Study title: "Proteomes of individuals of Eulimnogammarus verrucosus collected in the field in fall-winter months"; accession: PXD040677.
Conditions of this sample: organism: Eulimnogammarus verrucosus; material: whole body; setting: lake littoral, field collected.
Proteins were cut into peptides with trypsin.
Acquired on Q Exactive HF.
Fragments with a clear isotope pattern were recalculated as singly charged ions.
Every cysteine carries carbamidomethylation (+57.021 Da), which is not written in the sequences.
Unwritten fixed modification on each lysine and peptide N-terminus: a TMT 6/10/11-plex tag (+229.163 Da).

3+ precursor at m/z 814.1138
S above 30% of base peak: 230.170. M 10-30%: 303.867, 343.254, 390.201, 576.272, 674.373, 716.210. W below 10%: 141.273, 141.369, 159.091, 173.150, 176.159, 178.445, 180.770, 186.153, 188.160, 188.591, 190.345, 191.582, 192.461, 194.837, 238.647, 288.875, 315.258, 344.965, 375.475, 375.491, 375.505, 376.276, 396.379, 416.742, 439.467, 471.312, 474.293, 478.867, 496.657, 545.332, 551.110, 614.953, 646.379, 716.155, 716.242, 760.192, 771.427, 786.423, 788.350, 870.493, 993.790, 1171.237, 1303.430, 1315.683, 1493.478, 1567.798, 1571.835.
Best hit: LMAEPVPGISAKPDESNAR - very likely, 90%
Mods: only the fixed ones | Molecular formula: C100[13C]8H180N26[15N]2O33S | Monoisotopic mass: 2439.3197 Da | Share of listed intensity explained: 44% | Bond coverage: 8 of 18 | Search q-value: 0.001 | Order not shown by the fragments: P7-K12, P13-D14, E15-R19
Fragment matches:
m/z 230.170: intact tag
m/z 315.258: a1
m/z 343.254: b1
m/z 474.293: b2
m/z 545.332: b3
m/z 576.272: y5
m/z 646.379: a4
m/z 674.373: b4
m/z 771.427: b5
m/z 788.350: y7
m/z 870.493: b6